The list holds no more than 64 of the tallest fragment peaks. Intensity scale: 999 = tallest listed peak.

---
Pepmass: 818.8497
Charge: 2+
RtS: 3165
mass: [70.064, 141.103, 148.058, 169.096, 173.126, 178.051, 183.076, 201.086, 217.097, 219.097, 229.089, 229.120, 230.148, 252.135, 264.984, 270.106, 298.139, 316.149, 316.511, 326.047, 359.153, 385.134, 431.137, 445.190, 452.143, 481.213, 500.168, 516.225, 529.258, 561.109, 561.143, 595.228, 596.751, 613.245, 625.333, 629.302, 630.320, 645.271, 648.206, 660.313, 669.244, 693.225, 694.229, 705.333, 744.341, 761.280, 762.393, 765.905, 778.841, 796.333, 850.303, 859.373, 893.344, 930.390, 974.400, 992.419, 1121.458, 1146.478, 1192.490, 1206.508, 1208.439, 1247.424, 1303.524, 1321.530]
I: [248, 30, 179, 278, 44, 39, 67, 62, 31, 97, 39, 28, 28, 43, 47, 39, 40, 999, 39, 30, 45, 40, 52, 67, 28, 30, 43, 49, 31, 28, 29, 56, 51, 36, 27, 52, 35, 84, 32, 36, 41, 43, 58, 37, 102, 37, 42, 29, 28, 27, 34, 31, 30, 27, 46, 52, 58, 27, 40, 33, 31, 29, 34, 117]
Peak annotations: 70.06 = Imm-P | 141.10 = PA-CO internal | 148.06 = y1 | 169.10 = PA internal | 201.09 = y2-H2O | 219.10 = y2 | 298.14 = y3-H2O | 316.15 = y3 | 431.14 = EDGE internal | 445.19 = y4 | 516.23 = y5 | 645.27 = y6 | 693.23 = b6 | 744.34 = y7 | 893.34 = b8 | 974.40 = b9-H2O | 992.42 = b9 | 1121.46 = b10 | 1192.49 = b11 | 1303.52 = b12-H2O | 1321.53 = b12
Hits:
1) FDEDGESIVEAEPAE [secure, 99%]
Formula: C69H101N15O31; Precursor mass error: +3.7 ppm; Cleavages seen: 8 of 14; Order taken from the database: F1-E6, S7-I8

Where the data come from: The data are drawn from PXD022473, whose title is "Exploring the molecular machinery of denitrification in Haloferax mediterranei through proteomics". Derived from Haloferax mediterranei ATCC 33500. Recorded for this sample: strain: R-4 (ATCC 33500); material: membrane fraction (detergent micelles); genotype: wild type; treatment: anaerobic with 50 mM nitrate (denitrifying); time: 6 days anaerobic incubation; medium: 20% salt water with 0.5% yeast extract; extract: Triton X-100 solubilised membrane proteins; method: reversed-phase peptide LC, positive ESI QTOF, Auto MS/MS. Protease for the digest: trypsin. Ions fragmented via CID.